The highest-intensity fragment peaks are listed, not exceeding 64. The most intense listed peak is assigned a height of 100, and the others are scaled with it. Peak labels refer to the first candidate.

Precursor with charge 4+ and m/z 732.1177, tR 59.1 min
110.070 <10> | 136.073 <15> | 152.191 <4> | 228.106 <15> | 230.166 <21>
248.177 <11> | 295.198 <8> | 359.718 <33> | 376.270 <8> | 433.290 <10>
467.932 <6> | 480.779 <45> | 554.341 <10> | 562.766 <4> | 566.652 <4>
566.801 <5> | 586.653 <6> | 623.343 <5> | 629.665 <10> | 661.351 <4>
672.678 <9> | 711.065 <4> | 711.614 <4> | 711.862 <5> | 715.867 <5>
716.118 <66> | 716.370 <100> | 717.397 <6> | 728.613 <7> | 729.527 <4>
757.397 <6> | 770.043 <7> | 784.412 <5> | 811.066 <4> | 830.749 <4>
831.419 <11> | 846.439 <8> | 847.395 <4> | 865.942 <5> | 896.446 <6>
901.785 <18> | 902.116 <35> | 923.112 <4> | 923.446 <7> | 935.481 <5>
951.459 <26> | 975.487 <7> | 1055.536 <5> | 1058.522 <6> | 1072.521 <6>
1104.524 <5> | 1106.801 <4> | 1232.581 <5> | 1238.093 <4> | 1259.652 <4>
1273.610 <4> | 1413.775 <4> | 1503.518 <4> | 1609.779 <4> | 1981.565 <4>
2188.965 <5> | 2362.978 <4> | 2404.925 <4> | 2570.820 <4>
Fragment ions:
- Imm-Y, 136.073
- cleaved tag, 230.166
- y3++, 295.198
- y4++, 359.718
- y1+, 376.270
- y2+, 433.290
- y10+++, 467.932
- y6++, 480.779
- b4-CH4SO+, 554.341
- y8++, 566.801
- y13+++, 586.653
- y9++, 623.343
- y14+++, 629.665
- y15+++, 672.678
- precursor-CH4SO++++, 716.118
- precursor-CH4SO++++ M+1, 716.370
- b5-CH4SO+, 717.397
- y11-NH3++, 757.397
- y17+++, 770.043
- y19+++, 831.419
- b6-CH4SO+, 846.439
- y14-NH3++, 935.481
- b7-CH4SO+, 975.487
- b17++, 1104.524
- b9-CH4SO+, 1232.581
- b19-H2O++, 1238.093
Sequences that fit:
1. (tmt)-GM(ox)ALYEEEQVERIGDIEERGK(tmt) (confidence 99%)
Elemental formula: C119[13C]8H207N31[15N]2O43S; Monoisotopic mass: 2924.4955 Da; Error: -18.4 ppm; Backbone bonds with an ion: 13 of 20; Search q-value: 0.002; Organism: Mus musculus; Precursor neutral mass: 2924.442 Da; Order not fixed by the main ion series: G1-M2, A3-L4, Y5-E6, Q9-E11, G14-D15, I16-E17

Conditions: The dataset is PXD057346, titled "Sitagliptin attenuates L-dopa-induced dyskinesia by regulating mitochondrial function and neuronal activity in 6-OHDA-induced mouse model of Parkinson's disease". Taxon: Mus musculus. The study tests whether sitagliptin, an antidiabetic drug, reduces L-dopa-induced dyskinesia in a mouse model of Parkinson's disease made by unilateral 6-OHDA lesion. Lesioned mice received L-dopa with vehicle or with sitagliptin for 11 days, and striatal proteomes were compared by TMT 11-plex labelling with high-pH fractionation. The sample: run type: fraction series; material: striatum; mixed conditions: vehicle + L-dopa and sitagliptin + L-dopa; fraction: fraction 03. Proteolytic enzyme: trypsin. Instrument: Orbitrap Exploris 240 (fragmentation by HCD).